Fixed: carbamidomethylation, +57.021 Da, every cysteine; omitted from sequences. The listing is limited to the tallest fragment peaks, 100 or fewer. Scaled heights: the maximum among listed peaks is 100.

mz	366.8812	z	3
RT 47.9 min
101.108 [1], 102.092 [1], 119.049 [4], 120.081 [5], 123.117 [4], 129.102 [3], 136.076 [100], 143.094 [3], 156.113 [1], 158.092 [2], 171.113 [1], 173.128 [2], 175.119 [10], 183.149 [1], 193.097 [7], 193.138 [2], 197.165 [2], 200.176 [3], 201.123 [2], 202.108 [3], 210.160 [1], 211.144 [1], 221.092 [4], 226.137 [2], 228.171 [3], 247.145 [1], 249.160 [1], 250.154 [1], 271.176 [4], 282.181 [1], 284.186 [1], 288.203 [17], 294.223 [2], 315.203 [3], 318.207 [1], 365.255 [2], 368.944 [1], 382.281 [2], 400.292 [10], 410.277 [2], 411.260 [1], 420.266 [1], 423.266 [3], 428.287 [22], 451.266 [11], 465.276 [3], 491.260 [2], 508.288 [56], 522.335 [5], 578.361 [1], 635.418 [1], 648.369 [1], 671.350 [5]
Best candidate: KVSLYGYLR (confidence 99%)
Formula: C52H83N13O13
Precursor error: -1.4 ppm
Taxon: Homo sapiens
Assigned peaks: a1 at 101.108 | Y immonium at 136.076 | y1-NH3 at 158.092 | internal SL-CO at 173.128 | y1 at 175.119 | internal YG-CO at 193.097 | a2 at 200.176 | internal SL at 201.123 | b2-H2O at 210.160 | b2-NH3 at 211.144 | internal YG at 221.092 | y3 2+ at 226.137 | b2 at 228.171 | y2-NH3 at 271.176 | y2 at 288.203 | b3 at 315.203 | a4 at 400.292 | b4-H2O at 410.277 | b4-NH3 at 411.260 | b4 at 428.287 | y3 at 451.266 | y4-NH3 at 491.260 | y4 at 508.288 | b6 at 648.369 | y5 at 671.350

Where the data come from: Taxon: Homo sapiens. The peptides come from proteins digested with trypsin. How were the ions fragmented? By HCD.